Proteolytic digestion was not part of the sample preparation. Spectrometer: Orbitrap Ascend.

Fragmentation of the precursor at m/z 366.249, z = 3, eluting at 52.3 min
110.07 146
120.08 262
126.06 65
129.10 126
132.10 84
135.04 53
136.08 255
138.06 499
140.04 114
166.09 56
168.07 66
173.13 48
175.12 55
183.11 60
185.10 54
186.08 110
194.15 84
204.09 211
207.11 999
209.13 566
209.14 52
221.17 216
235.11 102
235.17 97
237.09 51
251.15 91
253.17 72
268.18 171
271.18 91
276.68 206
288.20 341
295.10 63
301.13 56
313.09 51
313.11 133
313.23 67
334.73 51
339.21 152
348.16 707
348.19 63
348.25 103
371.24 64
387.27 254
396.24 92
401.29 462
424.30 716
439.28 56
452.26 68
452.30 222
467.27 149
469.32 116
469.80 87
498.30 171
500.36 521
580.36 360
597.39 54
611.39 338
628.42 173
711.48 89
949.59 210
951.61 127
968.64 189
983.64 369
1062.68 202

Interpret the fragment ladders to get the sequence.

Charge 3+ and m/z 366.249 put the neutral mass of the precursor at 1095.725 Da.

y series (read from the C-terminus; start 19.018, water plus a proton):
y1 132.10: +113.08 = L/I
y2 288.20: +156.10 = R
y3 401.29: +113.09 = L/I
y4 500.36: +99.07 = V
y5 628.42: +128.06 = Q
y? 968.64: +340.22 = residues not identified by this step
From: last y ion; to: whole peptide (MH+); difference: 128.09 = K

b fragments, read from the N-terminus, starting with one proton (1.007):
b? 469.32: +468.31 = residues not identified by this step
b? 597.39: +128.07 = Q

Sequence with mass gaps: K[340.22 Da]QVLRL. I and L are not distinguished.

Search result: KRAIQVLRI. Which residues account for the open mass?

340.22: RAI, 340.222 by calculation
Total: 1095.724 Da calculated, 1095.725 Da from the precursor.

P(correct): 99%
Annotation:
y4	500.36
y3	401.29
b5-17	580.36
y2	288.20
y5-17	611.39
b4-17	452.30
y8	968.64
y5	628.42
b2-17	268.18
b3-17	339.21
y8-17	951.61
b4	469.32
b4^2	235.17
y2-17	271.18
y1	132.10
b5	597.39